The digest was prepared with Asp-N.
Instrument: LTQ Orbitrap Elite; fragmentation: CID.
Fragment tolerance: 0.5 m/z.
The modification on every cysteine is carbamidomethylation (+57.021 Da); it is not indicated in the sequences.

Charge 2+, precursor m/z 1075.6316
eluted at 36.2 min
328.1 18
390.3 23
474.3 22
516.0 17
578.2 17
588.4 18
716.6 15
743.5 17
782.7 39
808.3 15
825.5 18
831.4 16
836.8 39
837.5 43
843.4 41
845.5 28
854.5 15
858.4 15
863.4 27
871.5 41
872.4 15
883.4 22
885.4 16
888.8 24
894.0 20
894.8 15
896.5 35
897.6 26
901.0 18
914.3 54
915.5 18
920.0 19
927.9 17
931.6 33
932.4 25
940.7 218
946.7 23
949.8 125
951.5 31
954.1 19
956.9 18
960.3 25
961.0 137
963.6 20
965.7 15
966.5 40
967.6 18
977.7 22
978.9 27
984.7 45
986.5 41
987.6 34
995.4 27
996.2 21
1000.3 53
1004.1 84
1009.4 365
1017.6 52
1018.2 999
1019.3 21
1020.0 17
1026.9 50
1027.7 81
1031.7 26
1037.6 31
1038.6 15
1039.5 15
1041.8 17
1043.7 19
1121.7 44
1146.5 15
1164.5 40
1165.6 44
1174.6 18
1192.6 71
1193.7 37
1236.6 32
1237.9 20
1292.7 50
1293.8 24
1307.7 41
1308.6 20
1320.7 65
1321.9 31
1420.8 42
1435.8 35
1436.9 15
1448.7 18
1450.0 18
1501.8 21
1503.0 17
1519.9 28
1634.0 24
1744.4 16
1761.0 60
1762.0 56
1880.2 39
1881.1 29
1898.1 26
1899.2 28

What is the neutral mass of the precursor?
That works out to 2149.249 Da: (m/z − 1.00728) × 2.

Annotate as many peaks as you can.
1018.2 → y17++ or b17++
940.7 → b16-H2O++
949.8 → b16++
1761.0 → b15
1762.0 → b15 iso1
1292.7 → b11
1420.8 → b12
986.5 → y8
1307.7 → y11
843.4 → b7
1164.5 → b10
1435.8 → y12
896.5 → b8-H2O
1236.6 → y10
1899.2 → b16 iso1
1519.9 → b13
1898.1 → b16
1293.8 → b11 iso1
1501.8 → b13-H2O
1308.6 → y11 iso1
1503.0 → b13-H2O iso1
858.4 → y7
1436.9 → y12 iso1

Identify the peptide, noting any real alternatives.
  DTEQIKKAHLKKVLKHHP (prob. 98%)

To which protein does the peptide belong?
Zuotin (zuo1, Q9Y7I8), residues 112 to 129.